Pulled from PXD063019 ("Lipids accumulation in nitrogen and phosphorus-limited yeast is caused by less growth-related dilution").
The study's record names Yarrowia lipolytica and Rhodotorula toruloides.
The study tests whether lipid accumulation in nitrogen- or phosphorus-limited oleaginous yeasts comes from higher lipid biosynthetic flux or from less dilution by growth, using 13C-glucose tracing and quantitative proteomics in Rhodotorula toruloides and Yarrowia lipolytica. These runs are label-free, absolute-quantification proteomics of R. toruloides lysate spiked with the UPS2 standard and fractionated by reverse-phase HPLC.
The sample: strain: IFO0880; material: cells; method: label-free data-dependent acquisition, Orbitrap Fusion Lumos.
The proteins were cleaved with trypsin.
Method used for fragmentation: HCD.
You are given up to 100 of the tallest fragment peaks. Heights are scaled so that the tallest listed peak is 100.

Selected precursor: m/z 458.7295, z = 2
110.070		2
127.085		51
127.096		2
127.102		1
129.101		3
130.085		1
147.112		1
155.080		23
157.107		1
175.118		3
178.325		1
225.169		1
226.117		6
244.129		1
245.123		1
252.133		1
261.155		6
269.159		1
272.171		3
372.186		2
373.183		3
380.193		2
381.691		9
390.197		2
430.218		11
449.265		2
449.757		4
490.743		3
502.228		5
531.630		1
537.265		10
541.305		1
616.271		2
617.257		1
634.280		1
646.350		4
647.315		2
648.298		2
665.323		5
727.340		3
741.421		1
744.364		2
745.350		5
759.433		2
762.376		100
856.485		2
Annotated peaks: {"147.112": "y1+", "261.155": "y2+", "390.197": "y3+", "537.265": "y4+", "665.323": "y5+", "762.376": "y6+", "381.691": "y6++", "430.218": "y7++", "155.080": "b2+", "252.133": "b3+", "380.193": "b4+", "129.101": "y1-H2O+", "130.085": "y1-NH3+", "244.129": "y2-NH3+", "372.186": "y3-H2O+", "647.315": "y5-H2O+", "648.298": "y5-NH3+", "744.364": "y6-H2O+", "745.350": "y6-NH3+", "127.085": "a2+", "226.117": "int PQ", "373.183": "int PQF", "502.228": "int PQFE", "616.271": "int PQFEN"}
Top hit: GPPQFENK
Certainty: firm
Modified residues: none
Chemical formula: C41H61N11O13
Monoisotopic mass: 915.4450 Da
Precursor error: -0.6 ppm
Matched intensity: 86%
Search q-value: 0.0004
Observed mass: 915.444 Da
Residues whose order the peaks leave open: none